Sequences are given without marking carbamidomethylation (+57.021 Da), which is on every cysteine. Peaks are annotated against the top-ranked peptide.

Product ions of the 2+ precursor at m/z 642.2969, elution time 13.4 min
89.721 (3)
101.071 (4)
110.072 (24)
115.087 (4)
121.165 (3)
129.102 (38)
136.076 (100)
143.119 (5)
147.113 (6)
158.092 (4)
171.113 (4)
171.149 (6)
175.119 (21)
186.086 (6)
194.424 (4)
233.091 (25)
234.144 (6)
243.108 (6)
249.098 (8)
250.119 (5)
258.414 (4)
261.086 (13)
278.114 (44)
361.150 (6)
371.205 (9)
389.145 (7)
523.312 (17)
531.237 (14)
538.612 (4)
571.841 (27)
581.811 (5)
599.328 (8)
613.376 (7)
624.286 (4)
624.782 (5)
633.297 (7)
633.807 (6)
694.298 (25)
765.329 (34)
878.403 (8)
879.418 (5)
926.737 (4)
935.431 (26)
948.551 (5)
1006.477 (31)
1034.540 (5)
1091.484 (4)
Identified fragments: y1 +K = 147.113, y2 +S = 234.144, y3 +H = 371.205, y4 +C = 531.237, y5 +Y = 694.298, y6 +A = 765.329, y7 +L = 878.403, y8 +G = 935.431, y9 +A = 1006.477, b2 +YN = 278.114, y1-18 = 129.102, b2-17 = 261.086, b4-17 = 389.145, a2 = 250.119, precursor-18^2 = 633.297, internal-GL-28 = 143.119, internal-NA-28 = 158.092, internal-GL = 171.113, internal-NA = 186.086, internal-NAG = 243.108, immonium H = 110.072, immonium Y = 136.076
Best match: YNAGLAYCHSK
Confidence in the match: very strong, 99%
Modified residues: only the fixed ones | Formula: C56H82N16O17S | Precursor error: +2.2 ppm | Intensity explained: 68% | Bonds covered: 9 of 10 | Protein: Retinol dehydrogenase 11 (RDH11, Q8TC12) | Location: 196-206 | Protein's organism: Homo sapiens | Order not fixed by the main ion series: Y1-N2

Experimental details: Sample from Homo sapiens. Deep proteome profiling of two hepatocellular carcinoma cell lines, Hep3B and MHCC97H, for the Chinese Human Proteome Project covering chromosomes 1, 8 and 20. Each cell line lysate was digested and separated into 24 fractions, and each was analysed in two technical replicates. Sample details: run type: fraction series; strain: MHCC97H; material: cells; health: hepatocellular carcinoma; method: Q Exactive, data-dependent LC-MS/MS; fraction: fraction 24. Fragmentation was carried out by HCD.